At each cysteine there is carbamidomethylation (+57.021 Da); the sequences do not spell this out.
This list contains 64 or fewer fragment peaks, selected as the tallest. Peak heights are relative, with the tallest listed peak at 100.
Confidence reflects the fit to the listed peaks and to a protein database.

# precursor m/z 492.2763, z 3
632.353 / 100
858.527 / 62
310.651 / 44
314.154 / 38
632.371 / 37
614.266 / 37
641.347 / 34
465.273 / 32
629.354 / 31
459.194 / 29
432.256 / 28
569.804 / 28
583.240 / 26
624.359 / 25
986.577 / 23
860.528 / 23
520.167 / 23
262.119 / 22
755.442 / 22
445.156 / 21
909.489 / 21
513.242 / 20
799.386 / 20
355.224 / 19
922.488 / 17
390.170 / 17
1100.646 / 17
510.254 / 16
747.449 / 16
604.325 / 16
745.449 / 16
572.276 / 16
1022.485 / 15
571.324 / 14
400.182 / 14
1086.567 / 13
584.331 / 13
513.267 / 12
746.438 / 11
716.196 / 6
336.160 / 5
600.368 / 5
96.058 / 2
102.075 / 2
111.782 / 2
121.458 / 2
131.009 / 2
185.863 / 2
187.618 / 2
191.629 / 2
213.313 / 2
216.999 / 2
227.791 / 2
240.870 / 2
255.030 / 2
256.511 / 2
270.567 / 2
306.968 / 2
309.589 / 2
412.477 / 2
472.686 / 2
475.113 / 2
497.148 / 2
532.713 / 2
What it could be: {"NIFNQIIEEVKK": 0.90}
Molecular formula: C67H111N17O20
Calculated mass: 1473.8191 Da
Explained intensity: 23%
Bonds covered: 6 of 11
Observed mass: 1473.807 Da
Order taken from the database: N1-I2, E8-K12
Explained peaks: 632.35 (y5), 858.53 (y7), 624.36 (y10^2+), 986.58 (y8), 1100.65 (y9), 745.45 (y6)

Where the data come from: Derived from Mus musculus. The study asks how macrophage metabolism and proteome are reprogrammed in two mouse models of beta-globin disorders: Berkeley sickle cell mice (Berk-ss) and beta-thalassemia mice (Hbbth3/+). Both are compared with background C57BL6/J mice. Spleen macrophages, liver macrophages and peripheral blood mononuclear cells were profiled by metabolomics and proteomics. Experimental condition: material: spleen macrophages; health: beta-thalassemia; genotype: Hbbth3/+ (heterozygous beta1/beta2 globin deletion). The digesting enzyme was trypsin. MS/MS acquired on timsTOF Pro 2.